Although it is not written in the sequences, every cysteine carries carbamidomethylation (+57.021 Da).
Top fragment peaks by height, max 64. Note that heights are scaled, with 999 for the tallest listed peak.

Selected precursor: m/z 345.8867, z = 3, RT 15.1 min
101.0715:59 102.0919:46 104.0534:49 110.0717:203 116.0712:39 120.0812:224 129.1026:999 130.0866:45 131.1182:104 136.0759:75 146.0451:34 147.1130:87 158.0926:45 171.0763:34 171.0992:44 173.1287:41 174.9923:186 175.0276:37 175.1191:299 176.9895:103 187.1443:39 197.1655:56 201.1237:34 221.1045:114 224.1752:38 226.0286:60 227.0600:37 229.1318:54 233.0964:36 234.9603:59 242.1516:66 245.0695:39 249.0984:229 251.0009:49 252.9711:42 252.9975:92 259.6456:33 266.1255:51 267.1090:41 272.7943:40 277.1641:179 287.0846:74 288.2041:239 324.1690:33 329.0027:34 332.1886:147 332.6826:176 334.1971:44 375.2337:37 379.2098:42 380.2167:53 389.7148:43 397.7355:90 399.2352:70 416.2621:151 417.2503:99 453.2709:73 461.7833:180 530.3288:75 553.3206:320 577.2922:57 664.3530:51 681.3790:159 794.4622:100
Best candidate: LKLQHQLR
Confidence: almost certain, 99%
Other candidates: n/a
Mods: none
Calculated mass: 1034.6349 Da
Precursor mass error: +3.3 ppm
Matched intensity: 38%
Cleavages seen: 7 of 7
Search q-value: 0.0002
Taxon: Salmo salar
Neutral mass: 1034.638 Da
Order not fixed by the main ion series: none
Interpreted peaks: imm(Q) = 101.0715 | imm(H) = 110.0717 | y1-NH3 = 158.0926 | y1 = 175.1191 | b2-H2O = 224.1752 | y4 2+ = 277.1641 | y2 = 288.2041 | y5-NH3 2+ = 332.6826 | internal LQH = 379.2098 | y6 2+ = 397.7355 | y3-NH3 = 399.2352 | y3 = 416.2621 | y7-NH3 2+ = 453.2709 | y7 2+ = 461.7833 | y4 = 553.3206 | y5-NH3 = 664.3530 | y5 = 681.3790 | y6 = 794.4622

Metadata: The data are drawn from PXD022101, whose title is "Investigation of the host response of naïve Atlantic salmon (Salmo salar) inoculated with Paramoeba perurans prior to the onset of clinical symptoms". organism=Salmo salar. Experimental condition: material: blood serum. Proteolysis: trypsin. Measured on Q Exactive (HCD).